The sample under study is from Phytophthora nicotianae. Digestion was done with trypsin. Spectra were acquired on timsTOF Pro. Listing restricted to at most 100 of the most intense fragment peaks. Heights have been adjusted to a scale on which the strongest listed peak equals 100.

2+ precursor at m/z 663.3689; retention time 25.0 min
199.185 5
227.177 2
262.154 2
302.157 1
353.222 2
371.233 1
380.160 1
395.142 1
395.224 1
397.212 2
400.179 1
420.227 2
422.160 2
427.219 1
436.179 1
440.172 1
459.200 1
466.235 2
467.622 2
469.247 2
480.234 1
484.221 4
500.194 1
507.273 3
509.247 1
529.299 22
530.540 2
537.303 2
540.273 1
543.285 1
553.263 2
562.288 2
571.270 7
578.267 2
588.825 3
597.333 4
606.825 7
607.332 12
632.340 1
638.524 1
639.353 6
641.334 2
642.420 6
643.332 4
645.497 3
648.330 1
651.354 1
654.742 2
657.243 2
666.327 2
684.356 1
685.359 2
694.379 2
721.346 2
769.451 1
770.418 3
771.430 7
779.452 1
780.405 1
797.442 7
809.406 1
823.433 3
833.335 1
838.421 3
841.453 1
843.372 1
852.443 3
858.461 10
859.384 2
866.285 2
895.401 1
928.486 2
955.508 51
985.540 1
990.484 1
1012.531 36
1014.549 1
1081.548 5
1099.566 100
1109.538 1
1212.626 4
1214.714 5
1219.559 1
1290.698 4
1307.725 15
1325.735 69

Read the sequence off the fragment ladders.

For the precursor at m/z 663.3689 in charge state 2+, the neutral mass is 1324.723 Da.

y ions read from the C-terminal end; the starting point is water plus a proton (19.018):
y? 529.299: +510.281 = a gap that this step does not resolve
y? 771.430: +242.131 = perhaps E + L/I, or K + N (order unknown)
y? 858.461: +87.031 = S
y? 955.508: +97.047 = P
y? 1012.531: +57.023 = G
y? 1099.566: +87.035 = S
Final y -> MH+: 226.16 = a mass that would fit L/I + L/I

b ions: N-terminus first, starting mass one proton (1.007):
b2 227.177: +226.170 = a mass that would fit L/I + L/I
b4 371.233: +144.056 = perhaps G + S (order unknown)
b? 684.356: +313.123 = a gap that this step does not resolve
b? 797.442: +113.086 = L/I
Last b ion to whole peptide (MH+, less water): 510.28 = a gap that this step does not resolve

Joining the ladders at b 684.356 and y 771.430: 129.05 = E

Result: {226.170}SGPSEL{510.281}, incomplete where a mass is shown. Each L may be isoleucine.

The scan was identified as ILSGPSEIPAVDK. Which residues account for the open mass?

226.170 = IL (calculated 226.168)
510.281 = PAVDK (calculated 510.280)
The whole peptide comes to 1324.724 Da, against 1324.723 measured.

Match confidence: very strong
Assigned peaks: 1099.566 is y11; 1325.735 is p; 955.508 is y9; 1012.531 is y10; 529.299 is y5; 858.461 is y8; 797.442 is b8; 606.825 is y12 2+; 771.430 is y7; 1081.548 is y11-H2O; 1212.626 is y12; 353.222 is b4-H2O; 469.247 is y9-H2O 2+; 537.303 is b6-H2O; 227.177 is b2; 769.451 is a8; 371.233 is b4; 684.356 is b7; 427.219 is internal PSEI